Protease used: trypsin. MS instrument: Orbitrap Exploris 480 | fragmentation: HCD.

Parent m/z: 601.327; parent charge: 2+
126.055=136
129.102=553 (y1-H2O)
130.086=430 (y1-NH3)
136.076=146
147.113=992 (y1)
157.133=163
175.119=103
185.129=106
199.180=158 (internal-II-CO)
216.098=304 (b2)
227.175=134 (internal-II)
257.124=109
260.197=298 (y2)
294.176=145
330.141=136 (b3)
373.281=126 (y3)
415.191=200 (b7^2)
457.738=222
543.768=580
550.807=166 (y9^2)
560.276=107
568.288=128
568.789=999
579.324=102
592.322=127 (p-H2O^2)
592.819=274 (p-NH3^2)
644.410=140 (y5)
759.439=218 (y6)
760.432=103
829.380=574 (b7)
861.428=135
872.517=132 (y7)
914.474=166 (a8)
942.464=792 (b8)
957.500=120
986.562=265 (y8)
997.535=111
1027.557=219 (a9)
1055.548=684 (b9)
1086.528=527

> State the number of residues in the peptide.
It contains 10 residues.

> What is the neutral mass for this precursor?
It comes to 1200.639 Da, via (m/z − 1.00728) × 2.

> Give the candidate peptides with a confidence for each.
* TNNIDRDIIK, good

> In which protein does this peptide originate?
DNA helicase RecQ (HMPREF2531_00542, A0A139LTQ0, Bacteroides intestinalis), residues 219 to 228; the same sequence is also encoded elsewhere (other genes: 1).

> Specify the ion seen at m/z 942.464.
At m/z 942.464 the ion is b8, which denotes the first 8 residues (TNNIDRDI), charge 1+.

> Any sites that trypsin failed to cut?
Yes; the enzyme missed 1, after R6.